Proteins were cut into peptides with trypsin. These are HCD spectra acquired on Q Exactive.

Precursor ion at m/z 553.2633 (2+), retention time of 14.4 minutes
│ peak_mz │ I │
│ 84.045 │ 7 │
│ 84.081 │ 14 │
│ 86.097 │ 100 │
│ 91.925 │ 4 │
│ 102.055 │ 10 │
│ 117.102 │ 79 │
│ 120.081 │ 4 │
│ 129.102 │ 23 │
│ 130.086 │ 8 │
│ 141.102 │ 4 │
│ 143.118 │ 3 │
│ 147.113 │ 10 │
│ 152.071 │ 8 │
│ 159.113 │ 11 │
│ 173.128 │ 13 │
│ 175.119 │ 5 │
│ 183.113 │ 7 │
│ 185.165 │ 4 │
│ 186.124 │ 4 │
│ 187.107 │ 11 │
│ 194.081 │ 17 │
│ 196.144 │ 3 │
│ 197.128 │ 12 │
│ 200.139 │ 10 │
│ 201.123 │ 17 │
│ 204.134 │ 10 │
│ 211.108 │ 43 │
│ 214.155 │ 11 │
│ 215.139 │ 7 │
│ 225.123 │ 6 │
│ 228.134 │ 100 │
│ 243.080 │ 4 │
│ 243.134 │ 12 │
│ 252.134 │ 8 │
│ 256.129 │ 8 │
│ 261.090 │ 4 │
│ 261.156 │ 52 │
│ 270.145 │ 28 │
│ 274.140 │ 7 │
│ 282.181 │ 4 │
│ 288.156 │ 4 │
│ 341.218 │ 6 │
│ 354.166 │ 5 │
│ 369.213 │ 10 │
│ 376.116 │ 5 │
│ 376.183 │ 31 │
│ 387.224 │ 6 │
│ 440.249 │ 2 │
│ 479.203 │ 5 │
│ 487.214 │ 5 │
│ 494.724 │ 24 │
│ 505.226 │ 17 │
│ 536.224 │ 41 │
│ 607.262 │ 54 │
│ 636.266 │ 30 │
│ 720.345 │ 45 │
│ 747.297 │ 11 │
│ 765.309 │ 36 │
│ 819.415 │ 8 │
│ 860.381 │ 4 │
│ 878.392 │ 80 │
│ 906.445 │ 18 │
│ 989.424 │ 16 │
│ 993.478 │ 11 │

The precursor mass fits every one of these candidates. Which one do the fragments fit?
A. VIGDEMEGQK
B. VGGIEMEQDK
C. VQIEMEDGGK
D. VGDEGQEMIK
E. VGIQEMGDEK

C fits best. How many b and y ions does each candidate match? 1 for A, 1 for B, 10 for C, 1 for D and 1 for E.

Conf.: 99%
Matched peaks:
- imm(E-H2O), 84.045
- imm(K-NH3), 84.081
- imm(L/I), 86.097
- imm(E), 102.055
- y1-H2O, 129.102
- y1-NH3, 130.086
- y1, 147.113
- y2-H2O, 186.124
- y2-NH3, 187.107
- a2, 200.139
- y2, 204.134
- b2-NH3, 211.108
- IE-CO internal, 215.139
- IE-H2O internal, 225.123
- b2, 228.134
- EM-H2O internal, 243.080
- IE internal, 243.134
- EM internal, 261.090
- y3, 261.156
- b3, 341.218
- MED internal, 376.116
- y4, 376.183
- y5-H2O, 487.214
- y9-H2O^2+, 494.724
- y5, 505.226
- y6, 636.266
- y7-H2O, 747.297
- y7, 765.309
- y8-H2O, 860.381
- y8, 878.392
- y9-NH3, 989.424
Probably mixed in: ISSVLAGGSC[+57.0215]R (2+), giving y1 175.119, b2 201.123, b3 288.156, b4 387.224, y4 479.203, y5 536.224, y6 607.262, y7 720.345, y8 819.415, y9 906.445, y10 993.478